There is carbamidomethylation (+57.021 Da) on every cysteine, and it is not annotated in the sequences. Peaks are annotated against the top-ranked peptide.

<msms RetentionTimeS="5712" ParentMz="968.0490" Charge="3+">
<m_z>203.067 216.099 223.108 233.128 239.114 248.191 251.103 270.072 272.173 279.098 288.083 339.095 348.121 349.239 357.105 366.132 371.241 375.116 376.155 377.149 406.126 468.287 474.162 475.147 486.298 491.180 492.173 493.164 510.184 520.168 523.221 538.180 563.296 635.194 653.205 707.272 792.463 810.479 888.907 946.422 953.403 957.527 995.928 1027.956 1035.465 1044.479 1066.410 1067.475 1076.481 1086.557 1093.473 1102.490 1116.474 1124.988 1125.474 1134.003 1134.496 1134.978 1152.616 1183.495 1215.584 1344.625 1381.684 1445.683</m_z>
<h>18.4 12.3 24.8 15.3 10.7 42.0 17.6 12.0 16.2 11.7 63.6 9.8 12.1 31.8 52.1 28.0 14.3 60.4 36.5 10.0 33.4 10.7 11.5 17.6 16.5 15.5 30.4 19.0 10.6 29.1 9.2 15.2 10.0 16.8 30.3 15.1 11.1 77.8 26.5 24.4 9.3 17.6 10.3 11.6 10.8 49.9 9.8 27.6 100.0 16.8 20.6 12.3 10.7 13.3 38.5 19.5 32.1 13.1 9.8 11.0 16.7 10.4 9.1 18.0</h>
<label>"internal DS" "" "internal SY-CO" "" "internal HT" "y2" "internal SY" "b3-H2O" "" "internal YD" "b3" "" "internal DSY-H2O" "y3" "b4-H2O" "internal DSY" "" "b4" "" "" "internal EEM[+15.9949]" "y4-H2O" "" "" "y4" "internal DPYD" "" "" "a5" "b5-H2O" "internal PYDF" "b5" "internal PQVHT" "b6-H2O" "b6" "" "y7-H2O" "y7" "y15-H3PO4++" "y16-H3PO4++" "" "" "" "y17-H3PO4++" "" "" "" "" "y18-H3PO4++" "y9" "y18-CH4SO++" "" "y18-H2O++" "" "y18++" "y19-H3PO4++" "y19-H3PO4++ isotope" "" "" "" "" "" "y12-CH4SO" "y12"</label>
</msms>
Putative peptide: DGDSYDPYDFS[+79.9663]DTEEEM[+15.9949]PQVHTPK[+4.0251]
Confidence in the match: 0.95
Next best: DGDSYDPYDFSDT[+79.9663]EEEM[+15.9949]PQVHTPK[+4.0251], probability 0.05
Localization is not certain.
Modifications: phosphorylation on S11, oxidation on M17 and a SILAC label on K24 | Calculated monoisotopic mass: 2901.1150 Da | Precursor error: +3.5 ppm | Explained intensity: 70% | Backbone bonds with an ion: 10 of 23 | Organism: Homo sapiens | Measured neutral mass: 2901.125 Da | Order taken from the database: D1-D3, P7-D12, T13-E15, E16-M17, P18-V20, P23-K24

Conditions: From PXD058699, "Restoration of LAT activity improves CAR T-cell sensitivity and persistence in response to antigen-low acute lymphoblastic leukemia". Sampled organism(s): Homo sapiens. Digestion of the proteins employed trypsin. Run on Q Exactive HF-X, fragmented with HCD.